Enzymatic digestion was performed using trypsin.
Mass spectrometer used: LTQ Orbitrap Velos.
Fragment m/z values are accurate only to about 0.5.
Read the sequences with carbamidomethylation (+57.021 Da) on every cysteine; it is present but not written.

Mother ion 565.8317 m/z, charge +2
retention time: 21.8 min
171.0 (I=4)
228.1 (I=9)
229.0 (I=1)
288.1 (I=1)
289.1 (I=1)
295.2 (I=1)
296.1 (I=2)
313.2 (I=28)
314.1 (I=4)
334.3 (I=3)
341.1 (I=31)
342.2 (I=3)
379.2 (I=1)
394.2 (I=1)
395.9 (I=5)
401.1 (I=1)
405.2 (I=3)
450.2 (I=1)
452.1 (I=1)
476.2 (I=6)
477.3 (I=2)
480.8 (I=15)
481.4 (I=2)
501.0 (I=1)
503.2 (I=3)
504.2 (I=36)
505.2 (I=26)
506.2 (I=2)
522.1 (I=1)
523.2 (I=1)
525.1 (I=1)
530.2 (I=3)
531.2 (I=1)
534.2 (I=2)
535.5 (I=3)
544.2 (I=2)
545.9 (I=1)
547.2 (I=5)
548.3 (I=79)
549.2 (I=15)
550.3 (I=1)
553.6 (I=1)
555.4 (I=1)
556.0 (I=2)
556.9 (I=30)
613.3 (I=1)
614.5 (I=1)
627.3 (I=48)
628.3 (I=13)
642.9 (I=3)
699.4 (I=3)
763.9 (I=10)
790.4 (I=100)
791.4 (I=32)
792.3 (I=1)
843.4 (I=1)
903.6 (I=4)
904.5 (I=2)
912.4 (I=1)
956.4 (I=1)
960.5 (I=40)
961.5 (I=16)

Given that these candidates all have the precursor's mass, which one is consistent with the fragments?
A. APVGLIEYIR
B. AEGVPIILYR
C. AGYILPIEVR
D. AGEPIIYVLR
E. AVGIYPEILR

AVGIYPEILR, listed as E. The b and y ions that match come to 5 for A, 2 for B, 4 for C, 5 for D and 17 for E.

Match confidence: almost certain, 99%
Explained peaks:
530.2: y4
627.3: y5
790.4: y6
395.9: y6^2+
903.6: y7
960.5: y8
480.8: y8^2+
171.0: b2
228.1: b3
341.1: b4
504.2: b5
313.2: a4
476.2: a5
556.9: parent-H2O^2+
531.2: y4 iso1
628.3: y5 iso1
791.4: y6 iso1
904.5: y7 iso1
961.5: y8 iso1